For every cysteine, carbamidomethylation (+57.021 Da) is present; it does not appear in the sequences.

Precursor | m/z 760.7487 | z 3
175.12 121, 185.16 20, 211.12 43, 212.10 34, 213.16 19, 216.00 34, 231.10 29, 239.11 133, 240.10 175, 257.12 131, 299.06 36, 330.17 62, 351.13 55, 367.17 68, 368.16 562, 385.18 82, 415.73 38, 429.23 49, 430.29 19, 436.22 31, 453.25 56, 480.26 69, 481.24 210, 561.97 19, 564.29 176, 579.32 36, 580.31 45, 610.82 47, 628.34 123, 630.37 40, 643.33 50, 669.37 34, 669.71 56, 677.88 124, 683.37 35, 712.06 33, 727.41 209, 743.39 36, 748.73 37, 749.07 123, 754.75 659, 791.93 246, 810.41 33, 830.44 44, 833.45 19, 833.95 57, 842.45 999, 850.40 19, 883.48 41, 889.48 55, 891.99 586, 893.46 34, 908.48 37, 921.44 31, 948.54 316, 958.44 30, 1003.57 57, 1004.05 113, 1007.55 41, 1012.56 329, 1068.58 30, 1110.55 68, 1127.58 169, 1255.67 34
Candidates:
1. QQQLVTEVVKPAEAEAERVR (confident, 99%)
Chemical formula: C97H166N30O33
Monoisotopic mass: 2279.2234 Da
Error: +0.4 ppm
Intensity explained: 86%
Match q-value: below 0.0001
From protein: Membrane protein (Partial) putative signaling pathway G-protein coupled receptor protein (FRAAL0521, Q0RTA5)
Species: Frankia alni
Residues the ladder does not order: P11-E13, A14-E15, A16-E17, R18-V19
Fragment annotation:
842.45,y15(2+)
754.75,prec-H2O(3+)
891.99,y16(2+)
368.16,b3-NH3
1012.56,y18(2+)
948.54,y17(2+)
791.93,y14(2+)
481.24,b4-NH3
727.41,y13(2+)
564.29,y10(2+)
240.10,b2-NH3
1127.58,y10
239.11,b2-H2O
257.12,b2
677.88,y12(2+)
628.34,y11(2+)
175.12,y1
1004.05,y18-NH3(2+)
385.18,b3
480.26,b4-H2O
1110.55,y10-NH3
367.17,b3-H2O
330.17,internal VTE
429.23,internal VTEV
580.31,b5-NH3
830.44,y7
1007.55,b9-H2O
883.48,y16-NH3(2+)
630.37,y5
415.73,y7(2+)
908.48,b8-H2O
579.32,b5-H2O
1255.67,y11
669.37,y12-NH3(2+)
810.41,b7-NH3
231.10,internal TE
185.16,internal LV-CO
833.45,y15-H2O(2+)
430.29,y3
213.16,internal LV

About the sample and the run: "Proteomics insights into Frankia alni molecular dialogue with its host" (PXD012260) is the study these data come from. The sample was taken from Frankia alni ACN14a. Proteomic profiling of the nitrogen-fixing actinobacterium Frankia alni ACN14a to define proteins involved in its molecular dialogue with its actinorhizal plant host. Recorded for this sample: strain: ACN14a. Protein digestion was performed with trypsin. These spectra were measured on Q Exactive.